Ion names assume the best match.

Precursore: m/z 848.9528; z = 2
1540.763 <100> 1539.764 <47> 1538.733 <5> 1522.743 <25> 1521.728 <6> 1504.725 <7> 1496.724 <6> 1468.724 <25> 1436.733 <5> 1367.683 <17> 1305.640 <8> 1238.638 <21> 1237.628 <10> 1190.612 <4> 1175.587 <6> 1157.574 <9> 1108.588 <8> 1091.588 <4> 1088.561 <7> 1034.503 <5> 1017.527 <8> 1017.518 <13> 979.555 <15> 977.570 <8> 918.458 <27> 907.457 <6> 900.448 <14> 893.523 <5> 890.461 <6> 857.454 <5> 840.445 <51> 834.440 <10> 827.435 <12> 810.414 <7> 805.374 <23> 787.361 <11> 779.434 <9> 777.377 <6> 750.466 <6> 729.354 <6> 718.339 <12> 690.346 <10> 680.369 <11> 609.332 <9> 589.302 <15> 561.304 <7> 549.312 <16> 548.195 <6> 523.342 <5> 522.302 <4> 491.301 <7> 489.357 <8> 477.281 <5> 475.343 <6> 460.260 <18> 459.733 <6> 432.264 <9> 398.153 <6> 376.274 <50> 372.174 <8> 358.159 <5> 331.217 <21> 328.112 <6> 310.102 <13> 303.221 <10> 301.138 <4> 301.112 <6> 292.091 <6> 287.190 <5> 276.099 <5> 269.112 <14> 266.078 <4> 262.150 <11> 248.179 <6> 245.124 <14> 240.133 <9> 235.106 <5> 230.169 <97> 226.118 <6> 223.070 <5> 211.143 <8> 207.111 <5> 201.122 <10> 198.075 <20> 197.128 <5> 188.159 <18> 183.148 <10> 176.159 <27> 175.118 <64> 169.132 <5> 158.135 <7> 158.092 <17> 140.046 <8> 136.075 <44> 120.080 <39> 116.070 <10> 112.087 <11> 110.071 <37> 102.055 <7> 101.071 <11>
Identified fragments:
- immonium E, 102.055
- immonium R-NH3, 112.087
- immonium F, 120.080
- y1-NH3, 158.092
- y1, 175.118
- intact tag, 230.169
- y2-NH3, 245.124
- y2, 262.150
- a1, 303.221
- b1, 331.217
- a2, 432.264
- b2, 460.260
- y4, 522.302
- a3, 561.304
- b3, 589.302
- y5, 609.332
- y6, 680.369
- a4, 690.346
- b4, 718.339
- a5, 777.377
- y7, 779.434
- b5-H2O, 787.361
- b5, 805.374
- p-NH3++, 840.445
- a6, 890.461
- b6-H2O, 900.448
- b6, 918.458
- y9, 979.555
- b7, 1017.527
- b8, 1088.561
- y10, 1108.588
- b9-H2O, 1157.574
- b9, 1175.587
- y11, 1237.628
Best candidate: (+229.16)-TEEESIVASFISR
Conf.: 99%
Modified residues: a TMT 6/10/11-plex tag on the N-terminus
Molecular formula: C71[13C]4H122N17[15N]O26
Calculated monoisotopic mass: 1695.8882 Da
Precursor mass error: +1.7 ppm
Share of listed intensity explained: 42%
Backbone bonds with an ion: 11 of 12
Source protein: Uncharacterized protein (NEMVEDRAFT_v1g238338, A7RHN3)
Position in protein: 51-63
Precursor neutral mass: 1695.891 Da
Order taken from the database: F10-I11

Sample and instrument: Species sampled: Nematostella vectensis. Conditions of this sample: material: decellularized mesoglea (extracellular matrix). Cleaved with trypsin. The peptides were measured on Q Exactive.